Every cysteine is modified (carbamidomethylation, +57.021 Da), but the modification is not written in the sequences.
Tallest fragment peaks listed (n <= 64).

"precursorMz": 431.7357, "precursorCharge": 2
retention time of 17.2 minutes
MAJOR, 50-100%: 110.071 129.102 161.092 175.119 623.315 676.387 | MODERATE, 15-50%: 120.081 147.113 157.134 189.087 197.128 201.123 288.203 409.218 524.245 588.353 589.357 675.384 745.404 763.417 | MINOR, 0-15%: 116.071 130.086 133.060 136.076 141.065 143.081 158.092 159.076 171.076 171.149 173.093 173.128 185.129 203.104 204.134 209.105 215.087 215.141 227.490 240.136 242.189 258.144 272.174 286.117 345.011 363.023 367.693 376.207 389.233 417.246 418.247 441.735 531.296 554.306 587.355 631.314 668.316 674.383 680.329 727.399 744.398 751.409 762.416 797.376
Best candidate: TSSGLELR, high
Modified residues: none; Calculated mass: 861.4556 Da; Precursor error: +1.4 ppm; Explained intensity: 19%; Observed mass: 861.457 Da; Stretches of unproven order: T1-S2, G4-L5
Ions assigned: 158.092 (y1-NH3) | 161.092 (a2) | 171.076 (b2-H2O) | 175.119 (y1) | 189.087 (b2) | 288.203 (y2) | 417.246 (y3) | 587.355 (y5) | 674.383 (y6)

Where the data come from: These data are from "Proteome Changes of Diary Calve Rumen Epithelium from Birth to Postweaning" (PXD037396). Sample species: Bos taurus. Recorded for this sample: strain: Holstein; material: rumen epithelium. Cleaved with trypsin. The measurements used Q Exactive HF as the mass spectrometer and HCD for fragmentation.